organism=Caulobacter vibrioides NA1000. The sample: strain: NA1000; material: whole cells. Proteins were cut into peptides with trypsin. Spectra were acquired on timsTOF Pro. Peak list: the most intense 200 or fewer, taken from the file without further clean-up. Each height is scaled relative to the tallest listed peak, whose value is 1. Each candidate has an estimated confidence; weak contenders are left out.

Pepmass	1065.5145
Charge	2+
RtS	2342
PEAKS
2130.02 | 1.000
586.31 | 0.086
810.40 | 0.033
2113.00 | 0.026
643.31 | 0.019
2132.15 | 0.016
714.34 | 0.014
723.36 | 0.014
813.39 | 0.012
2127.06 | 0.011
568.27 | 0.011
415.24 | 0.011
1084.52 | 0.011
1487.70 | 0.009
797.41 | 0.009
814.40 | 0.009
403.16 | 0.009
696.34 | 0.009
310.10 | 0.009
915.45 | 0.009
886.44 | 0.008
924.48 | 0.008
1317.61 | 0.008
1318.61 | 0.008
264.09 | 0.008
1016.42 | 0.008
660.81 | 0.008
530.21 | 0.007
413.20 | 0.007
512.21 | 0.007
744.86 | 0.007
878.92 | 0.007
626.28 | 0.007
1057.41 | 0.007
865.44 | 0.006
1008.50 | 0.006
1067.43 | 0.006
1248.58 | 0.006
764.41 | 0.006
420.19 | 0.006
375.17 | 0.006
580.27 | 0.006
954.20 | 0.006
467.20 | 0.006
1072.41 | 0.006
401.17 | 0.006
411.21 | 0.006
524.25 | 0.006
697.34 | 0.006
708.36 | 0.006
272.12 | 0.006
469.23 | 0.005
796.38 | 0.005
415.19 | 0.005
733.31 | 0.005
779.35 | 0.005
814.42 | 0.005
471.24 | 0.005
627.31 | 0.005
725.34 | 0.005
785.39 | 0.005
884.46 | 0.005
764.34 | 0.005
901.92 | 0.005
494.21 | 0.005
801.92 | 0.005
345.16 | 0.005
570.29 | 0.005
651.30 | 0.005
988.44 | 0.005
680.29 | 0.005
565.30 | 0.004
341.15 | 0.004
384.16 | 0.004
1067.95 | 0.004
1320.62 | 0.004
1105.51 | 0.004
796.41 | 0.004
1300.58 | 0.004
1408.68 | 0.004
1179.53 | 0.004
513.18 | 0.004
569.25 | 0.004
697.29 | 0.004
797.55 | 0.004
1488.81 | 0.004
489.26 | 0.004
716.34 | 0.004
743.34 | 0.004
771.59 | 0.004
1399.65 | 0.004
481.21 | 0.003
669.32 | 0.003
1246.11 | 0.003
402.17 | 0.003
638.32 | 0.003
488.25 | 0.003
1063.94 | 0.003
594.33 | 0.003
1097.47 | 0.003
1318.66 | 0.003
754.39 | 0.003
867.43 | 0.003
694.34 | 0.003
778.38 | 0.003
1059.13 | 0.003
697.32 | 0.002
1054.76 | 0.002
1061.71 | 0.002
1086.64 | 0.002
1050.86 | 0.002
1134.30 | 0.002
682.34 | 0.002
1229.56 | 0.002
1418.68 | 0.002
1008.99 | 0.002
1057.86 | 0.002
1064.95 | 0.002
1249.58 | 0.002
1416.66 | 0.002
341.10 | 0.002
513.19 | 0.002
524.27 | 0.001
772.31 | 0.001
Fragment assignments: y3+ at 489.26, y4+ at 586.31, y5+ at 723.36, y6+ at 810.40, y10+ at 1317.61, y11+ at 1416.66, y12+ at 1487.70, y15++ at 915.45, b4+ at 402.17, b5+ at 530.21, b6+ at 643.31, b7+ at 714.34, b9+ at 884.46, b12+ at 1320.62, y9-NH3+ at 1229.56, y10-NH3+ at 1300.58, y11-NH3+ at 1399.65, b4-H2O+ at 384.16, b5-H2O+ at 512.21, b5-NH3+ at 513.19, b6-NH3+ at 626.28, b7-H2O+ at 696.34, b7-NH3+ at 697.32, b8-NH3+ at 796.38, b9-NH3+ at 867.43, b14-NH3++ at 764.34, p+ at 2130.02, b7-H2O+ isotope at 697.34, y10+ isotope at 1318.61
Leading candidate: DANTQLAVAYC[+57.0215]LSHPQWR (confidence 90%)
Modified residues: carbamidomethylation on C11 | Formula: C93H140N28O28S | Precursor mass error: +1.5 ppm | Intensity explained: 72% | Source protein: 7-carboxy-7-deazaguanine synthase (queE, Q9A3P3) | Protein positions: 181-198 | Taxon: Caulobacter vibrioides